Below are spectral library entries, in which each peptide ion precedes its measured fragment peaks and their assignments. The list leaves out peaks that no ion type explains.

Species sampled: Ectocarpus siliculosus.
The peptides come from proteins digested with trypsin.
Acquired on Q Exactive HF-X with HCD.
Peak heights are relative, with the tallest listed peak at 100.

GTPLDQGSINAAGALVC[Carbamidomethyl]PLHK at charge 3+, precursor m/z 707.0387
147.113, 25% "y(1)"; 159.077, 17% "b(2)"; 238.118, 23% "b(3)-H2O"; 256.129, 22% "b(3)"; 284.170, 27% "y(2)"
326.171, 42% "internal PLD"; 484.244, 18% "b(5)"; 494.309, 64% "y(4)"; 598.283, 16% "internal PLDQGS"; 654.341, 100% "y(5)"
753.412, 90% "y(6)"; 866.491, 63% "y(7)"; 937.529, 23% "y(8)"; 994.552, 100% "y(9)"; 1065.590, 46% "y(10)"
1136.621, 16% "y(11)"; 1250.657, 19% "y(12)"
Reliability: almost certain, 99%

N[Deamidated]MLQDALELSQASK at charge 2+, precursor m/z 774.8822
129.103, 22% "y(1)-H2O"; 147.113, 13% "y(1)"; 159.077, 13% "internal AS"; 187.072, 20% "internal DA"; 219.080, 49% "a(2)"
234.145, 16% "y(2)"; 242.150, 29% "internal LQ"; 244.095, 10% "internal QD"; 247.075, 100% "b(2)"; 305.181, 13% "y(3)"
357.179, 16% "internal LQD"; 360.158, 19% "b(3)"; 416.214, 7% "y(4)-NH3"; 428.216, 9% "internal LQDA"; 433.242, 10% "y(4)"
488.222, 9% "b(4)"; 520.275, 35% "y(5)"; 586.303, 11% "y(11)-H2O 2+"; 586.803, 11% "y(11)-H2O 2+ isotope"; 633.358, 32% "y(6)"
674.282, 9% "b(6)"; 762.401, 39% "y(7)"; 875.488, 32% "y(8)"; 928.501, 10% "y(9)-H2O"; 946.518, 31% "y(9)"
1061.549, 78% "y(10)"; 1172.591, 15% "y(11)-NH3"; 1189.611, 32% "y(11)"; 1302.679, 9% "y(12)"
Reliability: almost certain, 99%

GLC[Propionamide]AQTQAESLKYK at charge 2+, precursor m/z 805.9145
129.103, 73% "y(1)-H2O"; 130.087, 22% "y(1)-NH3"; 136.076, 100% "Y immonium"; 143.118, 19% "a(2)"; 147.113, 66% "y(1)"
310.176, 39% "y(2)"; 345.160, 31% "b(3)"; 438.273, 11% "y(3)"; 638.388, 14% "y(5)"; 720.860, 25% "y(12) 2+"
767.437, 11% "y(6)"; 838.469, 18% "y(7)"; 966.530, 14% "y(8)"; 1067.575, 36% "y(9)"; 1195.643, 25% "y(10)"
1266.673, 25% "y(11)"
Reliability: highly likely, 90%